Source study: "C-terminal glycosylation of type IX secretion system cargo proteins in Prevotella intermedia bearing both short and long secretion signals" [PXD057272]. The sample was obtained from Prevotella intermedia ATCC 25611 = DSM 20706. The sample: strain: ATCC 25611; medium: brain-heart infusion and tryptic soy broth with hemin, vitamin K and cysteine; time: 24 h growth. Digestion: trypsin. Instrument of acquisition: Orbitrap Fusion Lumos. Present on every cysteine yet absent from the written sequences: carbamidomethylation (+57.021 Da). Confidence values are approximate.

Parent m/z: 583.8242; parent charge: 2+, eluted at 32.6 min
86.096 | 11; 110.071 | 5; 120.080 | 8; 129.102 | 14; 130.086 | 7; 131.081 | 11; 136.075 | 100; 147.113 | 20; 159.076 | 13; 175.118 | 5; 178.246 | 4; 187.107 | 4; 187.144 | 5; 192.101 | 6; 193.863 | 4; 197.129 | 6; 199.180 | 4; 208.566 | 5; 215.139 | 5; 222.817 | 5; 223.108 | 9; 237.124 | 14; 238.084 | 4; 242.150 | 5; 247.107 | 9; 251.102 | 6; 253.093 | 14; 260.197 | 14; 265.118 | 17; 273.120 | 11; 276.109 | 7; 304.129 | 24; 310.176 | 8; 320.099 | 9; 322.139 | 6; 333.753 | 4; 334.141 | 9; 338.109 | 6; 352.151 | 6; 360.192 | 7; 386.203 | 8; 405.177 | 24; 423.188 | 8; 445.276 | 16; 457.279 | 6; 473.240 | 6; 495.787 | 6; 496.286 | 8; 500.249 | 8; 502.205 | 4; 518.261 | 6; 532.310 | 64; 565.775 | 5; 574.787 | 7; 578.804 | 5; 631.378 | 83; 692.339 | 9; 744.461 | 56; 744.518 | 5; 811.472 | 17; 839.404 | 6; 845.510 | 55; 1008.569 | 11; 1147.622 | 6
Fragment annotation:
ion	m/z
immonium L/I	86.10
y1-H2O	129.10
y1-NH3	130.09
a2	131.08
immonium Y	136.08
y1	147.11
b2	159.08
internal-VS	187.11
internal-TL-CO	187.14
internal-TL-H2O	197.13
internal-TL	215.14
internal-SY-CO	223.11
internal-YT-CO	237.12
internal-QL	242.15
internal-YT-H2O	247.11
internal-SY	251.10
y2	260.20
internal-YT	265.12
internal-SGQ	273.12
b3-H2O	304.13
b3	322.14
internal-SYT-H2O	334.14
internal-SYT	352.15
internal-SGQL	386.20
b4-H2O	405.18
b4	423.19
y4	445.28
y9-H2O(2+)	495.79
b5-H2O	518.26
y5	532.31
y6	631.38
y7	744.46
y8	845.51
y9	1008.57
Possible identities:
1) ASYTLVSGQLK: almost certain
Error: -0.4 ppm
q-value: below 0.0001
Stretches of unproven order: A1-S2, G8-Q9